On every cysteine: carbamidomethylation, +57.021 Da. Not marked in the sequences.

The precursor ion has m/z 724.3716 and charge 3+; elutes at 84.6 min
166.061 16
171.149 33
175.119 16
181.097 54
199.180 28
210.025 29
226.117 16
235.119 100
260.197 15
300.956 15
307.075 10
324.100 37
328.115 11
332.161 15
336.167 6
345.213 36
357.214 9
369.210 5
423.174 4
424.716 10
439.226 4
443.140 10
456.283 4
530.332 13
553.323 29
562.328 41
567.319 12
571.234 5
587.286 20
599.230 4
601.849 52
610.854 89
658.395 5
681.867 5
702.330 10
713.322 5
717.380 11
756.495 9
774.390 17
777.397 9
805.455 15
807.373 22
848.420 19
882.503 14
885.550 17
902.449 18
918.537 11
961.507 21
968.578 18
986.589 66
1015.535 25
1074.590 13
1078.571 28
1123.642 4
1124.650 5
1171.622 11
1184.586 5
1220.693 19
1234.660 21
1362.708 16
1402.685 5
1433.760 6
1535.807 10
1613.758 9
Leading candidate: YCVTLTAGAGVCLFQGKPTK
Assignment confidence: almost certain
Modifications: only the fixed ones | Monoisotopic mass: 2170.0915 Da | Error: +0.7 ppm | Protein match: Complement C5 isoform X1 (c5, A0A1S3PRG9) | Location: 867-886 | Taxon: Salmo salar | Residues whose order the peaks leave open: Y1-C2, T4-T6, G8-A9, G10-V11, G16-K17, P18-K20
Fragment annotation: 345.213 (y3); 530.332 (y5); 658.395 (y6); 805.455 (y7); 918.537 (y8); 1078.571 (y9); 1234.660 (y11); 1362.708 (y13); 681.867 (y13^2+); 1433.760 (y14); 717.380 (y14^2+); 324.100 (b2); 423.174 (b3); 456.283 (y4-NH3)

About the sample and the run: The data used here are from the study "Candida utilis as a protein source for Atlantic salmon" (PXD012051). Species of origin: Salmo salar. The digest was prepared with trypsin. Instrument for these spectra: Q Exactive.